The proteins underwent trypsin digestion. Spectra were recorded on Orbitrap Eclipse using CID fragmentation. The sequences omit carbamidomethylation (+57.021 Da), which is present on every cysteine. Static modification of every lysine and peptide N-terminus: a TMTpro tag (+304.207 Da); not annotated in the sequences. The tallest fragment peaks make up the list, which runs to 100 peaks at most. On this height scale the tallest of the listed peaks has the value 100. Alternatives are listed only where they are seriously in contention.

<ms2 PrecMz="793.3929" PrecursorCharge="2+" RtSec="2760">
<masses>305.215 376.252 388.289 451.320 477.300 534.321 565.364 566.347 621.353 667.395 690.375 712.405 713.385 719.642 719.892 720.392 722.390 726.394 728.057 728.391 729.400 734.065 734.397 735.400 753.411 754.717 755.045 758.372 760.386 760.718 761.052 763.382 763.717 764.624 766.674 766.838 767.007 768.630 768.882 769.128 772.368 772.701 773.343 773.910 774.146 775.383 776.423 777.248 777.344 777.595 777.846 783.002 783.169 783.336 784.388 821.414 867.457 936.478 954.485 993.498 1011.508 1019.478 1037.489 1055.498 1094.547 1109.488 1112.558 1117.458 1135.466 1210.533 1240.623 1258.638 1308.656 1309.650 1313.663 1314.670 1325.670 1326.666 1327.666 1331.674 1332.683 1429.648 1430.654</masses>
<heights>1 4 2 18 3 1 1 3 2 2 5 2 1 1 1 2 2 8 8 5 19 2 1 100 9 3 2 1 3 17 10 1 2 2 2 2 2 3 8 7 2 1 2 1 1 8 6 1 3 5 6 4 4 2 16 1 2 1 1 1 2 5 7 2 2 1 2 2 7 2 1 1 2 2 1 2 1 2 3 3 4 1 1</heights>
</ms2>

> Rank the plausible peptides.
ATGSS(+79.97)MTDK
Reliability: 98%
Competing matches: none in contention

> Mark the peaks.
451.32 → y1
784.39 → p-H2O^2
1037.49 → b8-H3PO4
1135.47 → b8
690.38 → b5-H3PO4
376.25 → b1
566.35 → y2
477.30 → b2
1112.56 → y8-H3PO4
667.40 → y3
867.46 → y5-H3PO4
1011.51 → y7-H3PO4
1210.53 → y8
621.35 → b4
1117.46 → b8-H2O
534.32 → b3
821.41 → b6-H3PO4
954.49 → y6-H3PO4
305.22 → tag ion
1109.49 → y7

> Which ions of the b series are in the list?
b1, b2, b3, b4 and b8.

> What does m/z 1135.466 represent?
The annotation at m/z 1135.466 is b8, which stands for the first 8 residues (ATGSSMTD), charge 1+.

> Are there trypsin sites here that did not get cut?
No.